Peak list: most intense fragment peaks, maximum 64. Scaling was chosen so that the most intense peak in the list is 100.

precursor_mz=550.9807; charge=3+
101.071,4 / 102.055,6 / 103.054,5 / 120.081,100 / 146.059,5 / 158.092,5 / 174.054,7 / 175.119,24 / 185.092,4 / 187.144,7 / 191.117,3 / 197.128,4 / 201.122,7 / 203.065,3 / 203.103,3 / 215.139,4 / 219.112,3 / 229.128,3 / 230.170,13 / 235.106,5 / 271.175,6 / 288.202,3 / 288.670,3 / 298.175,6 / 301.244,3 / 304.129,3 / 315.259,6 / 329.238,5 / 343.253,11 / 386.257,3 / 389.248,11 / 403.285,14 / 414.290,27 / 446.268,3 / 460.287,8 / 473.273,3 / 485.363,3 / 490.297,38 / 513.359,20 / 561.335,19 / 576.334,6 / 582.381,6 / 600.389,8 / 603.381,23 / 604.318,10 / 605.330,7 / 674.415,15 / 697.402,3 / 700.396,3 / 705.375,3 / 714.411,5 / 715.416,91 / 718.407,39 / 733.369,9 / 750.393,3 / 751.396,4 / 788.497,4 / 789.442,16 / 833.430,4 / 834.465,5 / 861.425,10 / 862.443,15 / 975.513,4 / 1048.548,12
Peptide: [TMT6plex]-IAVSDFADITTLR
Estimated confidence: 99%
Mods: a TMT 6/10/11-plex tag on the N-terminus | Theoretical neutral mass: 1649.9191 Da | Error: +0.7 ppm | Bond coverage: 12 of 12 | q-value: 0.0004 | From protein: Mimecan (OGN, Q9W6H0) | Protein positions: 130-142 | Species: Gallus gallus | Neutral mass: 1649.920 Da | Residues whose order the peaks leave open: none
Explained peaks: 120.081 imm F; 158.092 y1-NH3; 175.119 y1; 185.092 internal-TT-H2O; 187.144 internal-IT-CO; 191.117 internal-FA-CO; 197.128 internal-IT-H2O; 203.065 internal-SD; 203.103 internal-TT; 215.139 internal-IT; 219.112 internal-FA; 230.170 cleaved tag; 271.175 y2-NH3; 288.202 y2; 315.259 a1; 343.253 b1; 389.248 y3; 414.290 b2; 473.273 y4-NH3; 485.363 a3; 490.297 y4; 513.359 b3; 582.381 b4-H2O; 600.389 b4; 603.381 y5; 697.402 b5-H2O; 700.396 y6-H2O; 715.416 b5; 718.407 y6; 789.442 y7; 1048.548 b8

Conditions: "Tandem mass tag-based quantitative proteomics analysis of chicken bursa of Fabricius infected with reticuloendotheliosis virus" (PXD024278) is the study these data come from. The sample material stems from Gallus gallus. Bursa ground in liquid nitrogen, TCA/acetone precipitation, SDS lysis, trypsin digestion, TMT labelling and pooling, high-pH reversed-phase fractionation into 6 fractions; nanoLC (EASY-nLC 1000) Q Exactive Plus DDA. Sample details: strain: specific-pathogen-free chicken; material: bursa of Fabricius; fraction: 5. The protease here was trypsin. Instrument: Q Exactive Plus (fragmentation by HCD).